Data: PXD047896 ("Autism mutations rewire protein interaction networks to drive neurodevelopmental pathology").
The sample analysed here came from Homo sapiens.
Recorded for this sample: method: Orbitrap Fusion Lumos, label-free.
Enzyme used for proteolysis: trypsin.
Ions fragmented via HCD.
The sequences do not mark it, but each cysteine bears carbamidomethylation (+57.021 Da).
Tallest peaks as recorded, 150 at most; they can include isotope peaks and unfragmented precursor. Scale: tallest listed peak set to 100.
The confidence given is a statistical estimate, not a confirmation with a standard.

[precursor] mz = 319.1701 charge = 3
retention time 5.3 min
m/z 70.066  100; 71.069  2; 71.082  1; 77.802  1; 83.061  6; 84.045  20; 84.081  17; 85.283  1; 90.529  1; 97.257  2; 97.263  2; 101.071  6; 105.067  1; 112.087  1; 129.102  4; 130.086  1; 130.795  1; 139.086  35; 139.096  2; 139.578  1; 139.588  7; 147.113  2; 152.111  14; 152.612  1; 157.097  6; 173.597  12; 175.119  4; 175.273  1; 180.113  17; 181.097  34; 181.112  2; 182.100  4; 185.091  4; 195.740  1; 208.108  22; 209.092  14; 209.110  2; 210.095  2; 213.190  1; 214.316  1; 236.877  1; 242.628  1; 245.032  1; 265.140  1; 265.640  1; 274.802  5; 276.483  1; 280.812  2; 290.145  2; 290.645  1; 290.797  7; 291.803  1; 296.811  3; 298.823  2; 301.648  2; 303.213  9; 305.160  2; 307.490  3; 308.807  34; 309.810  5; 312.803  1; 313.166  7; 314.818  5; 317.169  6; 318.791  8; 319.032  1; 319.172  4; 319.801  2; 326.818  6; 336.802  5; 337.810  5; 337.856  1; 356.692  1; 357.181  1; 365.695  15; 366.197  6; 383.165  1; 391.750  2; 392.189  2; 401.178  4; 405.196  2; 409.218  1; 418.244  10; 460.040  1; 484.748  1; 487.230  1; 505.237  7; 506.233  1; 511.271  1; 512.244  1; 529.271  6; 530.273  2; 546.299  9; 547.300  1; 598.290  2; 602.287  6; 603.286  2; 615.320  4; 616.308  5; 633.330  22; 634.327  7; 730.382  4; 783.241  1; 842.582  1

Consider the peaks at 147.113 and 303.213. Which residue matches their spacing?
They sit 156.100 apart, and that matches arginine (R) (residue mass 156.101).

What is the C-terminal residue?
Residue: lysine (K).

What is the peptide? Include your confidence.
QPPSQDRK
Match probability: 0.99

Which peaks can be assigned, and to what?
147.113 (y1 +K); 303.213 (y2 +R); 152.111 (y2^2); 418.244 (y3 +D); 546.299 (y4 +Q); 633.330 (y5 +S); 317.169 (y5^2); 730.382 (y6 +P); 365.695 (y6^2); 276.483 (y7^3 +P); 405.196 (b7^2); 129.102 (y1-H2O); 130.086 (y1-NH3); 529.271 (y4-NH3); 265.140 (y4-NH3^2); 615.320 (y5-H2O); 616.308 (y5-NH3); 356.692 (y6-H2O^2); 357.181 (y6-NH3^2); 208.108 (b2-H2O); 209.092 (b2-NH3); 305.160 (b3-H2O); 392.189 (b4-H2O); 101.071 (a1); 313.166 (parent-H2O^3); 157.097 (PS-CO internal); 185.091 (PS internal); 70.066 (imm P); 84.045 (imm Q-NH3); 84.081 (imm K-NH3); 112.087 (imm R-NH3); 71.069 (imm P iso1); 152.612 (y2^2 iso1); 209.110 (b2-H2O iso1); 210.095 (b2-NH3 iso1); 366.197 (y6^2 iso1); 530.273 (y4-NH3 iso1); 547.300 (y4 iso1)